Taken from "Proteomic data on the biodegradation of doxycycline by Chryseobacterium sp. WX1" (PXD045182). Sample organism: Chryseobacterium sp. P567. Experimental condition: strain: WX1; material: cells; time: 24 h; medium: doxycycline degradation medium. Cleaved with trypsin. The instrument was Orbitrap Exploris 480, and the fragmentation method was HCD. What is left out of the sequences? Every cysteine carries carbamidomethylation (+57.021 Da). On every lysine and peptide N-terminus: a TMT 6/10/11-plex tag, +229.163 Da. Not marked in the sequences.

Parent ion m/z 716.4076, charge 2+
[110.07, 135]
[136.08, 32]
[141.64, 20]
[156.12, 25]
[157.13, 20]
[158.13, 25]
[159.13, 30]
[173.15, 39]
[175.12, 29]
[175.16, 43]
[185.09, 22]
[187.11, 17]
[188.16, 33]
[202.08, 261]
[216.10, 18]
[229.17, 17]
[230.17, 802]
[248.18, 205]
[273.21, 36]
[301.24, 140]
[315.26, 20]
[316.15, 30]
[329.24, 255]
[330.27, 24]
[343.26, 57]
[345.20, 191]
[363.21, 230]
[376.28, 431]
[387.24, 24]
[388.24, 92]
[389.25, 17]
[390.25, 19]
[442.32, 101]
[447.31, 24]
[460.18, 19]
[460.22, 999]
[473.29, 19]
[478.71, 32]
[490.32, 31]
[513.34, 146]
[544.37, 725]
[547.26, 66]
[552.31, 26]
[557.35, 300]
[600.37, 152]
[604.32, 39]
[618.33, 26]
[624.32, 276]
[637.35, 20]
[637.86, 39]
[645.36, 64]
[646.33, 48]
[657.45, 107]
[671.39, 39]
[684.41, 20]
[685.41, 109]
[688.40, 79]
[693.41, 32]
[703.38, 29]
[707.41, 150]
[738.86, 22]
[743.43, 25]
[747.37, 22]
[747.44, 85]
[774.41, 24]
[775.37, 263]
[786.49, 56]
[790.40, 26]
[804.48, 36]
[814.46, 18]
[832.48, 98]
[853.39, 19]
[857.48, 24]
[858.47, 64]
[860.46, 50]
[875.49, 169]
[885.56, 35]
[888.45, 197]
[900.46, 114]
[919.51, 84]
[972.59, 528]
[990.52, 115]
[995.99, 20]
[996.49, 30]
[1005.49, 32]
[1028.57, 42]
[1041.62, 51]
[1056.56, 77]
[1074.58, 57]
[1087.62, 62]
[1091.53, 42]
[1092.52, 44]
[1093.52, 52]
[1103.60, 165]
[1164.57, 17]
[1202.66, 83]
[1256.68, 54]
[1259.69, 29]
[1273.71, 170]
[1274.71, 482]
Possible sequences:
#1 DN(deam)SVEIPAK (prob. 0.99)
Mods: deamidation on N2
Theoretical neutral mass: 1430.8023 Da
Share of listed intensity explained: 45%
Bond coverage: 8 of 8
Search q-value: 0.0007
From protein: Glutamine synthetase type III (EU348_18090, A0A411DRI2)
Observed mass: 1430.801 Da
Order taken from the database: none
Interpreted peaks: 460.22 -> b2, 230.17 -> tag ion, 544.37 -> y3, 972.59 -> y7, 376.28 -> y1, 775.37 -> b5, 888.45 -> b6, 345.20 -> b1, 707.41 -> precursor-H2O++, 657.45 -> y4, 547.26 -> b3, 1087.62 -> y8, 786.49 -> y5, 860.46 -> a6, 646.33 -> b4, 885.56 -> y6, 316.15 -> SVE internal, 618.33 -> a4, 447.31 -> y2, 747.37 -> a5